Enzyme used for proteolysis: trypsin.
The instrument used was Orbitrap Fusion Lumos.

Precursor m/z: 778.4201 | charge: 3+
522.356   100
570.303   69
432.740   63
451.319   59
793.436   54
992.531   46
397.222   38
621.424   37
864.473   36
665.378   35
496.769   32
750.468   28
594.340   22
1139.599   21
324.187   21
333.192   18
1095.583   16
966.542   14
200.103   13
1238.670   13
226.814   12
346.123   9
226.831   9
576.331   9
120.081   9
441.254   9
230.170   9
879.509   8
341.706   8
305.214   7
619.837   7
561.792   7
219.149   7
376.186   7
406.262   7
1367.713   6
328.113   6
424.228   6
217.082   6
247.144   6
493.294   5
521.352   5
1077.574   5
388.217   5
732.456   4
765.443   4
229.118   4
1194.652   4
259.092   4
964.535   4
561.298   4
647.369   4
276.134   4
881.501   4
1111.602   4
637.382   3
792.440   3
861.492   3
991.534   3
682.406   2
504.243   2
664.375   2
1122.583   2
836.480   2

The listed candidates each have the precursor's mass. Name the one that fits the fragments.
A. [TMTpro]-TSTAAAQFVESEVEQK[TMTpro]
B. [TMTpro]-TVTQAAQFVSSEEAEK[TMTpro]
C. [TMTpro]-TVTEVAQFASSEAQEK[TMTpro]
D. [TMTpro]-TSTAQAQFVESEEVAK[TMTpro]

Result: D, [TMTpro]-TSTAQAQFVESEEVAK[TMTpro].

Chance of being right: 99%
Labelled peaks: y1+ 451.319 | y2+ 522.356 | y3+ 621.424 | y4+ 750.468 | y5+ 879.509 | y6+ 966.542 | y7+ 1095.583 | y8+ 1194.652 | b1+ 406.262 | b2+ 493.294 | b3+ 594.340 | b4+ 665.378 | b5+ 793.436 | b6+ 864.473 | b7+ 992.531 | b8+ 1139.599 | b9+ 1238.670 | b10+ 1367.713 | y4-H2O+ 732.456 | y5-H2O+ 861.492 | y7-H2O+ 1077.574 | b3-H2O+ 576.331 | b4-H2O+ 647.369 | b8-NH3+ 1122.583 | a4+ 637.382 | a5+ 765.443 | a6+ 836.480 | a7+ 964.535 | a8+ 1111.602 | internal-AQ 200.103 | internal-ES 217.082 | internal-FV-CO 219.149 | internal-VE 229.118 | internal-FV 247.144 | internal-EE 259.092 | internal-QF 276.134 | internal-ESE-H2O 328.113 | internal-ESE 346.123 | internal-FVE 376.186 | internal-QFVE 504.243 | imm(F) 120.081 | intact tag 305.214